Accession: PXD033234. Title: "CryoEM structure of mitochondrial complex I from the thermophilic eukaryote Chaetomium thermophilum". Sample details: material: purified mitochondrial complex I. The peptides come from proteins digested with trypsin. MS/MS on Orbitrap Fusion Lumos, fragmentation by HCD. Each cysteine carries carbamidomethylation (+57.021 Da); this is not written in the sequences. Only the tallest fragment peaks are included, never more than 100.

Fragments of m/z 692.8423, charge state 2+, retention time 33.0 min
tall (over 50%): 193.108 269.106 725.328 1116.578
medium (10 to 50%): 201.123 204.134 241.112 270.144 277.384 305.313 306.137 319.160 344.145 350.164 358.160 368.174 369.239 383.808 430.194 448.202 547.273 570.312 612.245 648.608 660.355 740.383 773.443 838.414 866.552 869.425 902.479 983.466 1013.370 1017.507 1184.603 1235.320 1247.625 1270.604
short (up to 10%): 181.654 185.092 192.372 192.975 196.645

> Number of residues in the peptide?
The peptide has 12 residues.

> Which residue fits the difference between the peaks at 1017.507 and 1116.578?
Here the gap is 99.071, a match for valine (V) with its residue mass of 99.068.

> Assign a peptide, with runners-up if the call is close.
HMVDEIIVEDGK
P(correct): 99%

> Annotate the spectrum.
ion	m/z
y2	204.134
y3	319.160
y4	448.202
y5	547.273
y6	660.355
y7	773.443
y8	902.479
y9	1017.507
y10	1116.578
y11	1247.625
b2	269.106
b3	368.174
b5	612.245
b6	725.328
b7	838.414
y4-18	430.194
b3-18	350.164
a2	241.112
VDE internal	344.145
DEI internal	358.160

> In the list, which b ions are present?
b2, b3, b5, b6 and b7.

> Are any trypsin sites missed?
None.

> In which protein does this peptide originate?
FAD-dependent oxidoreductase 2 FAD-binding domain-containing protein (CTHT_0020680, G0S3E1, Chaetomium thermophilum), residues 178 to 189.

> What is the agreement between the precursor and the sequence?
The expected m/z is 692.8425, making the error -0.3 ppm.